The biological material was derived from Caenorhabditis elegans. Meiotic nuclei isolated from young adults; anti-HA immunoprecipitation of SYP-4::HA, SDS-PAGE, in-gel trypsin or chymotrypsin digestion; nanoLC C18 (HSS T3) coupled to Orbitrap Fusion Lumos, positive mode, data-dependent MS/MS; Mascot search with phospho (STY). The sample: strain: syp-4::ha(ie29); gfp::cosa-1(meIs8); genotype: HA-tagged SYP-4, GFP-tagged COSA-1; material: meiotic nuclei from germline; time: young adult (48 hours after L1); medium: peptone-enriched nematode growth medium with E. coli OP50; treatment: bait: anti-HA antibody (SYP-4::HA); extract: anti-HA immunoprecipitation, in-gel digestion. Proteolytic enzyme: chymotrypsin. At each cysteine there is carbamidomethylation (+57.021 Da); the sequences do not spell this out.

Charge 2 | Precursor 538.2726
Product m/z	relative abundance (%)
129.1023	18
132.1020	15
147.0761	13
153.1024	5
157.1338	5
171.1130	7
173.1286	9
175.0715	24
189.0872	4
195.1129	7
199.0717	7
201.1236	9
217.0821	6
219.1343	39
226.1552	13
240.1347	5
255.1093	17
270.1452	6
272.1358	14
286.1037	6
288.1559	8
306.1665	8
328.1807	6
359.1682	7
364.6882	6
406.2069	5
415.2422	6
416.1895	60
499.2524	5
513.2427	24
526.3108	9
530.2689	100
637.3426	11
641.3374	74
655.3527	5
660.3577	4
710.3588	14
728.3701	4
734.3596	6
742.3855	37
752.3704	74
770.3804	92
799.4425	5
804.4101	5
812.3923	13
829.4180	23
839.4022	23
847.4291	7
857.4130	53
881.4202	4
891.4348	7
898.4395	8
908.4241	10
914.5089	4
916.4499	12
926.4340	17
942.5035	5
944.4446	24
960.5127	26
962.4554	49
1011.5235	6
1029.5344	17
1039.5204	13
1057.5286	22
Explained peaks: 132.10 = y1, 219.13 = y2, 306.17 = y3, 660.36 = y6, 804.41 = y8, 960.51 = y9, 272.14 = b2, 359.17 = b3, 416.19 = b4, 513.24 = b5, 641.34 = b6, 770.38 = b7, 857.41 = b8, 944.44 = b9, 201.12 = y2-H2O, 288.16 = y3-H2O, 942.50 = y9-H2O, 255.11 = b2-NH3, 752.37 = b7-H2O, 839.40 = b8-H2O, 926.43 = b9-H2O, 742.39 = a7, 829.42 = a8, 916.45 = a9, 147.08 = internal SS-CO, 175.07 = internal SS, 189.09 = internal ES-CO, 199.07 = internal ES-H2O, 217.08 = internal ES, 226.16 = internal PK
Best hit: DRSGPKESSL (high)
Elemental formula: C43H74N14O18; Monoisotopic mass: 1074.5306 Da; Mass error: +0.1 ppm; Matched intensity: 64%; Bond coverage: 9 of 9; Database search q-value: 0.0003; From protein: Domain of unknown function DX domain-containing protein (CELE_T10E9.4, O01600); Position in protein: 205-214; Protein's organism: Caenorhabditis elegans; Residues the ladder does not order: none